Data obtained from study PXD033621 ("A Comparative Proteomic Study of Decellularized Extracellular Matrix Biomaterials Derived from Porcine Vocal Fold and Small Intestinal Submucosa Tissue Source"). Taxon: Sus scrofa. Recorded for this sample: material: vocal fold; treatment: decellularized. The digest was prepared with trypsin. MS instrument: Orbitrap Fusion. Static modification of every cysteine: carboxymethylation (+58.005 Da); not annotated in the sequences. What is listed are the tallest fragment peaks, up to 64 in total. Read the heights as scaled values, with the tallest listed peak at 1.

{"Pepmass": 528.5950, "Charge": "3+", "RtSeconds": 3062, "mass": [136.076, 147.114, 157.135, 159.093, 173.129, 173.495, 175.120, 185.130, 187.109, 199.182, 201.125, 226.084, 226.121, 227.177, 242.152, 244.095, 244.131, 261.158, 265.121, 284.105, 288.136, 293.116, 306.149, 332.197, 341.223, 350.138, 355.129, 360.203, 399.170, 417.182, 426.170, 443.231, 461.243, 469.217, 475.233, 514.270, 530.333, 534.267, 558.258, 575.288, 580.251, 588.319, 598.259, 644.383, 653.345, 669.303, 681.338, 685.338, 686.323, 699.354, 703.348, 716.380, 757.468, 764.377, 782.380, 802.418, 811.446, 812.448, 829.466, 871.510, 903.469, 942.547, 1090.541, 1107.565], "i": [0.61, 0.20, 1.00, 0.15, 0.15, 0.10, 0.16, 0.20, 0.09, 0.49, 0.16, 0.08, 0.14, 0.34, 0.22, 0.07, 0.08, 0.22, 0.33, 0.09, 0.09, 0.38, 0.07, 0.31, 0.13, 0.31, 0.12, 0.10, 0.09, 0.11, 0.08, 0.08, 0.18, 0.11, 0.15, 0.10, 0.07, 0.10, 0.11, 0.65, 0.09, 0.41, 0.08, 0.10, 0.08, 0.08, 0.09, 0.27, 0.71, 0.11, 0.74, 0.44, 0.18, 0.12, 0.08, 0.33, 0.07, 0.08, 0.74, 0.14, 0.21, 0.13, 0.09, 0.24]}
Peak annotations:
147.114,y1 +K
261.158,y2 +N
332.197,y3 +A
461.243,y4 +E
575.288,y5 +N
703.348,y6 +Q
802.418,y7 +V
903.469,y8 +T
1107.565,y10 +GF
185.130,b2 +AI
534.267,b5 +YEG
681.338,b6 +F
782.380,b7 +T
244.131,y2-NH3
443.231,y4-H2O
558.258,y5-NH3
685.338,y6-H2O
686.323,y6-NH3
1090.541,y10-NH3
764.377,b7-H2O
157.135,a2
173.129,internal-TV-CO
201.125,internal-TV
226.084,internal-NE-H2O
244.095,internal-NE
265.121,internal-YE-CO
288.136,internal-GFT-H2O
293.116,internal-YE
306.149,internal-GFT
350.138,internal-YEG
136.076,imm(Y)
Matches:
#1 AIYEGFTVQNEANK (secure, 99%)
PTMs: none
Share of listed intensity explained: 60%
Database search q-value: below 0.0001
Precursor neutral mass: 1582.763 Da
Order taken from the database: A1-I2, Y3-E4